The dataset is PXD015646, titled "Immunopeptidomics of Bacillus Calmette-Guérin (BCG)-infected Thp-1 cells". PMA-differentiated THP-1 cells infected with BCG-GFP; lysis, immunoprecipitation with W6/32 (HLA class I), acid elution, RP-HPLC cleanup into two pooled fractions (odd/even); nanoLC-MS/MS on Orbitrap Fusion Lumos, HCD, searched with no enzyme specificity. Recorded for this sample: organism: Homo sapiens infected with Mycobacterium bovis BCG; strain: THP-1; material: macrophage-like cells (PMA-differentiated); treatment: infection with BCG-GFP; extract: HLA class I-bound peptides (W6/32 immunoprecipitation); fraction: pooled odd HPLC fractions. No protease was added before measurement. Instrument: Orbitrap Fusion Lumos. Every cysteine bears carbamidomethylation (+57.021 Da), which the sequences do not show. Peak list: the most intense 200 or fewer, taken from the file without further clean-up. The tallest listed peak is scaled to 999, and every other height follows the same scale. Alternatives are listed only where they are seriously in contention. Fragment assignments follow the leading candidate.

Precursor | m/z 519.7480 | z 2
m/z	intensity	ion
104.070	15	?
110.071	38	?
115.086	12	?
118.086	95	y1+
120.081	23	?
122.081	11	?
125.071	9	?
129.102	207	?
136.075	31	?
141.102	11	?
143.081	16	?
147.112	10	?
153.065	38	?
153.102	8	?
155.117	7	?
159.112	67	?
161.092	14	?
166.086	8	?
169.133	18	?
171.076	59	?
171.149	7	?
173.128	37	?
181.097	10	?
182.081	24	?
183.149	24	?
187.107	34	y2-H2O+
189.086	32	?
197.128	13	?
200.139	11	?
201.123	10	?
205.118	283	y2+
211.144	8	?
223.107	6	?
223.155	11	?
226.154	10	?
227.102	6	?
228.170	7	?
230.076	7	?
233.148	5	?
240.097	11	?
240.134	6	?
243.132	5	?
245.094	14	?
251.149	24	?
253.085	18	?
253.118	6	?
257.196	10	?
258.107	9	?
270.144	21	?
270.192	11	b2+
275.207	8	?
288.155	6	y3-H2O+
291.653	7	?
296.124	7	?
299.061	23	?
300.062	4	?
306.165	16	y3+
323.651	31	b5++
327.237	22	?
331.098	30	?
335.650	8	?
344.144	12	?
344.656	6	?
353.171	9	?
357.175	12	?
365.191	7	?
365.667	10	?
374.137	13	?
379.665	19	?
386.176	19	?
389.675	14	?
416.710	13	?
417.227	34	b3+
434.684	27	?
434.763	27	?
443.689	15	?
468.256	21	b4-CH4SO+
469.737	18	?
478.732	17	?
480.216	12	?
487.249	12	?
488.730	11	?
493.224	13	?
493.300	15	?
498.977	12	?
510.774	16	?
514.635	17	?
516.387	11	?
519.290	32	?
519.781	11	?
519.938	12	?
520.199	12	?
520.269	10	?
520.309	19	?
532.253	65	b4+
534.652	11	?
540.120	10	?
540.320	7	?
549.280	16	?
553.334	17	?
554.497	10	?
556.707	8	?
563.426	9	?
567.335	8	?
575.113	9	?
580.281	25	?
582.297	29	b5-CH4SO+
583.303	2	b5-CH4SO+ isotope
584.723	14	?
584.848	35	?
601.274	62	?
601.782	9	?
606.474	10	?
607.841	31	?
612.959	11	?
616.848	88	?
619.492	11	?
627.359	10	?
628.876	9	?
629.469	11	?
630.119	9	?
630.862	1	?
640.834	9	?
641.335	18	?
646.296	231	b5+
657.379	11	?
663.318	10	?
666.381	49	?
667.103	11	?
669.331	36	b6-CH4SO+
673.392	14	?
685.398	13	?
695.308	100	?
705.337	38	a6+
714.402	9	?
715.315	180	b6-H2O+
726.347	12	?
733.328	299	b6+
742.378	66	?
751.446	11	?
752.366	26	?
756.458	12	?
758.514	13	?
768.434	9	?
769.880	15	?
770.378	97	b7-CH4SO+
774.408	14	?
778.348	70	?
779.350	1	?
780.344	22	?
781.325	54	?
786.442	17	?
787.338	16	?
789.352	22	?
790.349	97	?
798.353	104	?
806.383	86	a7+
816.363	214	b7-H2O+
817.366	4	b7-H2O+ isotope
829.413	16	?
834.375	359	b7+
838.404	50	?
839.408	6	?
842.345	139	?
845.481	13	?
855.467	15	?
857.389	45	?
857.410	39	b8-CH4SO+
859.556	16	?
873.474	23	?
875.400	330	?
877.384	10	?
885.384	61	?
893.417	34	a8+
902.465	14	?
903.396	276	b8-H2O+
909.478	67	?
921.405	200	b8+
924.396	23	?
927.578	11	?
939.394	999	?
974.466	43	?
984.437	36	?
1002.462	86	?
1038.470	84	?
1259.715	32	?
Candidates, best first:
* RLM(ox)DNSTSV	firm
Calculated monoisotopic mass: 1037.4812 Da; Error: +0.3 ppm; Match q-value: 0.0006; Order not fixed by the main ion series: R1-L2